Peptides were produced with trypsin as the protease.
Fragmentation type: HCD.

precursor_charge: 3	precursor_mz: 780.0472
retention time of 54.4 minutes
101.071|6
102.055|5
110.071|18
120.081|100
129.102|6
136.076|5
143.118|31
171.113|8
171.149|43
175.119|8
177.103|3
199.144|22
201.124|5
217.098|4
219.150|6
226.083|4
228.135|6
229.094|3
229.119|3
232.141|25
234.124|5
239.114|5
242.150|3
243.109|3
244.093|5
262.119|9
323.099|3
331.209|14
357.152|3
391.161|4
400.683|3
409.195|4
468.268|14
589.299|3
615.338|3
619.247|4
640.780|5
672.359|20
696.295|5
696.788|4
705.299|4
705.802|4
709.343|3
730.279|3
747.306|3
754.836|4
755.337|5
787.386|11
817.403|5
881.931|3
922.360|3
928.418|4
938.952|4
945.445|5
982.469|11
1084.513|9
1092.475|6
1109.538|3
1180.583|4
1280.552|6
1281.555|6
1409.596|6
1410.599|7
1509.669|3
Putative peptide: GLGFSNEQLERPVSDFSGGWR (probable, 90%)
PTMs: none
Theoretical neutral mass: 2337.1138 Da
Mass error: +2.5 ppm
Intensity explained: 36%
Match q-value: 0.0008
Neutral mass: 2337.120 Da
Specificity: one end was not made by the enzyme
Residues the ladder does not order: G1-L2, Q8-D15, F16-W20
Peaks accounted for: 101.071 is immonium Q; 102.055 is immonium E; 120.081 is immonium F; 143.118 is a2; 171.113 is b2; 175.119 is y1; 228.135 is b3; 709.343 is y6; 817.403 is y14²⁺; 881.931 is y15²⁺; 938.952 is y16²⁺; 982.469 is y17²⁺; 1084.513 is y19²⁺